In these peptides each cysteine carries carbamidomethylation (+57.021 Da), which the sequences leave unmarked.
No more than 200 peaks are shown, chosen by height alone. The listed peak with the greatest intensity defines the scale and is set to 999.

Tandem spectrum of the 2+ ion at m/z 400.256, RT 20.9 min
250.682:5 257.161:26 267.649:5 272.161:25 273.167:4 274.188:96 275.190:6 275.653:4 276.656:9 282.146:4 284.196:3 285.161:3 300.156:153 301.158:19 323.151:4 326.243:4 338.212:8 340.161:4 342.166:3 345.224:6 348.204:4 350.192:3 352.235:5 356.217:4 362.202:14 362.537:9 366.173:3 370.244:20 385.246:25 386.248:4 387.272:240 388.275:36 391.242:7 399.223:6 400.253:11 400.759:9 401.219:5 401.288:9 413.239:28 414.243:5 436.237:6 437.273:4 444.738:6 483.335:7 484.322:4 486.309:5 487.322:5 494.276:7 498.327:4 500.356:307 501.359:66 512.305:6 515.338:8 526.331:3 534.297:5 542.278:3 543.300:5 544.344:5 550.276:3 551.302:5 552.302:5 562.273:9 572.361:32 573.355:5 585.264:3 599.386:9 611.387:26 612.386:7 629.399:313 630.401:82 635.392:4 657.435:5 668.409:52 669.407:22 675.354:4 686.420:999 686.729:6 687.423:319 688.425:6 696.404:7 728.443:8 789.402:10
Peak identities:
274.19  y2 +VR
387.27  y3 +L
500.36  y4 +L
250.68  y4++
629.40  y5 +E
686.42  y6 +G
300.16  b3 +LGE
413.24  b4 +L
257.16  y2-NH3
370.24  y3-NH3
611.39  y5-H2O
668.41  y6-H2O
282.15  b3-H2O
272.16  a3
385.25  a4
400.25  precursor++
326.24  LLV internal
356.22  ELL internal
273.17  a3 iso1
275.19  y2 iso1
301.16  b3 iso1
386.25  a4 iso1
388.28  y3 iso1
400.76  precursor++ iso1
414.24  b4 iso1
501.36  y4 iso1
612.39  y5-H2O iso1
630.40  y5 iso1
669.41  y6-H2O iso1
687.42  y6 iso1
688.43  y6 iso2
Candidate: LGELLVR
Confidence: weak
Other contenders: LGEILVR, weak
Measured neutral mass: 798.497 Da

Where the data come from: Material from Myxococcus xanthus DK 1622 was analysed. Experimental condition: strain: DK1622 background; material: cells. Digestion enzyme: trypsin. Instrument = Orbitrap Exploris 480; fragmentation = HCD.